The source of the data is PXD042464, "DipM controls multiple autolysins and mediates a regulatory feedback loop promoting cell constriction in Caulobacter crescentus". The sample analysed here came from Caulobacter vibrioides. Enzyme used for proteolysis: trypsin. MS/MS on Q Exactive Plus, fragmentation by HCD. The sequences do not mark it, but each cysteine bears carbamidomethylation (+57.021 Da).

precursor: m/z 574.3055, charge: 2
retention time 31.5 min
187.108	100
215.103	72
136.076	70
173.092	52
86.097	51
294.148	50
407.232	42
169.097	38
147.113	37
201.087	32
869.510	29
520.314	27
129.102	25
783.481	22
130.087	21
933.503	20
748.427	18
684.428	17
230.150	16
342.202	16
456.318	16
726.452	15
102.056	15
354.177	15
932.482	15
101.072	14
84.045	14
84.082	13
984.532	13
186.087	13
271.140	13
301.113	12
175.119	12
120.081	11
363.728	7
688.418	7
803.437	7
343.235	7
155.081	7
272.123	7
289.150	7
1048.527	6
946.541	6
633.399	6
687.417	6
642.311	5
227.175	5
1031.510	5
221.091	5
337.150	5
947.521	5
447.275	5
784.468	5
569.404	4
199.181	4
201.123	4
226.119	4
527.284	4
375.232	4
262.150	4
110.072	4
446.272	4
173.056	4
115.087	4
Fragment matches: y1 +K = 147.11; y2 +M[Oxidation] = 294.15; y3 +I = 407.23; y4 +L = 520.31; y5 +L = 633.40; y6 +D = 748.43; y8 +GQ = 933.50; y9 +D = 1048.53; b2 +VD = 215.10; b3 +G = 272.12; y1-H2O = 129.10; y1-NH3 = 130.09; y2-CH4SO = 230.15; y3-CH4SO = 343.24; y4-CH4SO = 456.32; y5-CH4SO = 569.40; y6-CH4SO = 684.43; y8-CH4SO = 869.51; y9-CH4SO = 984.53; y9-NH3 = 1031.51; a2 = 187.11; DG internal = 173.06; GQ internal = 186.09; LL-CO internal = 199.18; LL internal = 227.18; DGQ internal = 301.11; DLL internal = 342.20; imm. Q-NH3 = 84.05; imm. K-NH3 = 84.08; imm. L/I = 86.10; imm. Q = 101.07
Assignment: VDGQDLLIM[Oxidation]K, probability 0.99
Mods: oxidation on M9
Error: +0.9 ppm
Bonds covered: 9 of 9
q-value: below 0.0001
Protein match: Co-chaperonin GroES (groES, B8H164)
Location: 77-86
Taxon: Caulobacter vibrioides
Neutral mass: 1146.596 Da
Stretches of unproven order: none